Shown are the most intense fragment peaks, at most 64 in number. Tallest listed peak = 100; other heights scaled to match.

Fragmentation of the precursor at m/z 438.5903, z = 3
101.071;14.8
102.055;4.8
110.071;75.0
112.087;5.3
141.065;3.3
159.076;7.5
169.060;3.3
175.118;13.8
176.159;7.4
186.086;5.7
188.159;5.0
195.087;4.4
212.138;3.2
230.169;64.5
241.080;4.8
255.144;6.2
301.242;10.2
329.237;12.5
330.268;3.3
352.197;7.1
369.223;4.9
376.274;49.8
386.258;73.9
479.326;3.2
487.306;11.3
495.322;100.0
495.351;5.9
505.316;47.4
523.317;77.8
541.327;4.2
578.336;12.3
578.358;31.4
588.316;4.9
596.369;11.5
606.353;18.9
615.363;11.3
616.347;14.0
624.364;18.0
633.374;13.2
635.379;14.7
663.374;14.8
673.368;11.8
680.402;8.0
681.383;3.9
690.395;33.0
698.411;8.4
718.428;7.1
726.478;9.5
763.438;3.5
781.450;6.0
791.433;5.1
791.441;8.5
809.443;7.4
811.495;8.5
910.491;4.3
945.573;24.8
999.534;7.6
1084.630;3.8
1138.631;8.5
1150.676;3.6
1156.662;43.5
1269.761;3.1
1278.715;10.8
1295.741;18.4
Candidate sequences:
#1 [+229.1629]-VGHTGQEK[+229.1629] (prob. 99%)
Modified residues: a TMT 6/10/11-plex tag on the N-terminus and a TMT 6/10/11-plex tag on K8 | Elemental formula: C51[13C]8H98N14[15N]2O17 | Precursor mass error: -1.1 ppm | Share of listed intensity explained: 71% | Backbone bonds with an ion: 7 of 7 | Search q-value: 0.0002 | Taxon: Nematostella vectensis
Identified fragments: 101.07 immonium Q; 102.06 immonium E; 110.07 immonium H; 141.07 internal TG-H2O; 159.08 internal TG; 186.09 internal GQ; 195.09 internal GH; 230.17 intact tag; 301.24 a1; 329.24 b1; 376.27 y1; 386.26 b2; 487.31 y2-H2O; 495.32 a3; 505.32 y2; 523.32 b3; 596.37 a4; 606.35 b4-H2O; 615.36 y3-H2O; 616.35 y3-NH3; 624.36 b4; 633.37 y3; 663.37 b5-H2O; 673.37 y4-NH3; 681.38 b5; 690.40 y4; 781.45 a6; 791.43 b6-H2O; 791.44 y5; 809.44 b6; 910.49 y6-H2O

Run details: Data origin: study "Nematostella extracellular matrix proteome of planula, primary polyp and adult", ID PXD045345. In terms of species, the sample is from Nematostella vectensis. Digestion: trypsin. For these measurements the instrument was Q Exactive.